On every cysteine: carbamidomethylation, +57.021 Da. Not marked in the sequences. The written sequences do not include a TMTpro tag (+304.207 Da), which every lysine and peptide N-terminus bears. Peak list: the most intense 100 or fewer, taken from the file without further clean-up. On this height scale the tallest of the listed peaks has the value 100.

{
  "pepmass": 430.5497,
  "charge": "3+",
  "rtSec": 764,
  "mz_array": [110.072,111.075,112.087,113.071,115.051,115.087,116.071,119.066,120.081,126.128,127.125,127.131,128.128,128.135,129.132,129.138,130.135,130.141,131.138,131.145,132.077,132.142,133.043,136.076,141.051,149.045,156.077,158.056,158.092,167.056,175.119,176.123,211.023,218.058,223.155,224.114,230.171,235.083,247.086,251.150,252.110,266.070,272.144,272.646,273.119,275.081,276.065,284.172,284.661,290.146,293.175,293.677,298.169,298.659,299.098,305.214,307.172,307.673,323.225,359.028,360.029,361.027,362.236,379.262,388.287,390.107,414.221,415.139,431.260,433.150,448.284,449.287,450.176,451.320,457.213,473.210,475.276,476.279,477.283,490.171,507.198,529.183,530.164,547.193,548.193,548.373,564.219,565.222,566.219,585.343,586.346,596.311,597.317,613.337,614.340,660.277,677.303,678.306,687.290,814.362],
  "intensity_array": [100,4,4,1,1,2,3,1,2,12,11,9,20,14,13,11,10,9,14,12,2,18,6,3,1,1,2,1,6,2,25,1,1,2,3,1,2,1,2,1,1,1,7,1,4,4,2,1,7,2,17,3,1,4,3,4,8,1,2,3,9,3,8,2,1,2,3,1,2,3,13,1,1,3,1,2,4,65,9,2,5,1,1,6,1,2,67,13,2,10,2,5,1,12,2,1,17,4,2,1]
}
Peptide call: GNHIGGCDR (firm)
Monoisotopic mass: 1288.6267 Da | Mass error: +0.4 ppm | Cleavages seen: 8 of 8 | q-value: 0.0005 | Taxon: Arabidopsis thaliana | Precursor neutral mass: 1288.627 Da
Fragment ions: immonium H 110.072, immonium H iso1 111.075, immonium R-NH3 112.087, GG internal 115.051, reporter ion 126.128, reporter ion 127.125, reporter ion 127.131, reporter ion 128.128, reporter ion 128.135, reporter ion 129.132, reporter ion 129.138, reporter ion 130.135, reporter ion 130.141, reporter ion 131.138, reporter ion 131.145, reporter ion 132.142, immonium C(cam) 133.043, y1-NH3 158.092, y1 175.119, y1 iso1 176.123, GC internal 218.058, HI-CO internal 223.155, NH-CO internal 224.114, HI internal 251.150, NH internal 252.110, y2-NH3 273.119, GGC internal 275.081, CD internal 276.065, y2 290.146, b3-H2O²⁺ 298.169, b3-NH3²⁺ 298.659, tag ion 305.214, b3²⁺ 307.172, b3²⁺ iso1 307.673, b1 362.236, GGCD internal 390.107, y3-NH3 433.150, a2 448.284, a2 iso1 449.287, y3 450.176, b2 476.279, b2 iso1 477.283, y4-NH3 490.171, y4 507.198, y5-NH3 547.193, y5-NH3 iso1 548.193, y5 564.219, y5 iso1 565.222, a3 585.343, a3 iso1 586.346, b3-NH3 596.311, b3-NH3 iso1 597.317, b3 613.337, b3 iso1 614.340, y6-NH3 660.277, y6 677.303, y6 iso1 678.306, y7 814.362

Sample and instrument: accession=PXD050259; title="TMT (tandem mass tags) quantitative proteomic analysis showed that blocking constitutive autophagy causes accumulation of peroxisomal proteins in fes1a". The sample was sourced from Arabidopsis thaliana. The sample: material: seedlings; medium: MS solid medium. Protein cleavage by trypsin. Spectra were acquired by HCD fragmentation; the instrument was Q Exactive HF.